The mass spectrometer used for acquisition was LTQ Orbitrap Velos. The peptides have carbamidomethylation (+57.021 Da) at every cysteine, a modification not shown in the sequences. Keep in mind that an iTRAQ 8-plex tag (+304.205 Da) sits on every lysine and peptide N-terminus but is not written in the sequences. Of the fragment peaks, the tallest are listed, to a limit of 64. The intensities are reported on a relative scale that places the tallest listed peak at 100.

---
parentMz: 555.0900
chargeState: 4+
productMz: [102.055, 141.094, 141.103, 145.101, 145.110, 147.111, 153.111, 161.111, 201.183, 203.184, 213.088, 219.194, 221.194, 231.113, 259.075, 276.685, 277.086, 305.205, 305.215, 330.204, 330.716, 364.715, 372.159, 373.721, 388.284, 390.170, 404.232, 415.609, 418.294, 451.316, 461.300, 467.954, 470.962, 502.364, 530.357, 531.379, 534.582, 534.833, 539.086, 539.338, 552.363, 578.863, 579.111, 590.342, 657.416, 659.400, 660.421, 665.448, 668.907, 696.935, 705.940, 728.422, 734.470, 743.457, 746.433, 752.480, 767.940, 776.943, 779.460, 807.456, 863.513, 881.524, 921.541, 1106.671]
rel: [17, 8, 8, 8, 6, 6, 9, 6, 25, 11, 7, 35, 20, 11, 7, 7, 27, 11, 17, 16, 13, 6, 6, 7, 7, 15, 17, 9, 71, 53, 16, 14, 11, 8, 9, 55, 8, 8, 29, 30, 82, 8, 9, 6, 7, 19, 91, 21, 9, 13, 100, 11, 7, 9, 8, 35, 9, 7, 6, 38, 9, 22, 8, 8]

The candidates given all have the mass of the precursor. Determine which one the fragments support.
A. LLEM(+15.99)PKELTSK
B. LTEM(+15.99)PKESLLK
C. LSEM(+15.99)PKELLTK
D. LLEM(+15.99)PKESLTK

Choose D, LLEM(+15.99)PKESLTK.

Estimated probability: 99%
Annotation: 451.316 [y_1] | 552.363 [y_2] | 276.685 [y_2^2] | 665.448 [y_3] | 752.480 [y_4] | 881.524 [y_5] | 657.416 [y_6^2] | 705.940 [y_7^2] | 470.962 [y_7^3] | 779.460 [y_8^2] | 418.294 [b_1] | 531.379 [b_2] | 660.421 [b_3] | 807.456 [b_4] | 668.907 [b_6^2] | 776.943 [b_8^2] | 734.470 [y_4-18] | 863.513 [y_5-18] | 696.935 [y_7-18^2] | 743.457 [b_4-64] | 767.940 [b_8-18^2] | 539.086 [p-64^4] | 259.075 [EM(+15.99)-18 internal] | 277.086 [EM(+15.99) internal] | 372.159 [LEM(+15.99)-18 internal] | 390.170 [LEM(+15.99) internal] | 502.364 [PK-28 internal] | 530.357 [PK internal] | 659.400 [PKE internal] | 746.433 [PKES internal] | 102.055 [E immonium] | 305.215 [whole tag] | 539.338 [p-64^4+i]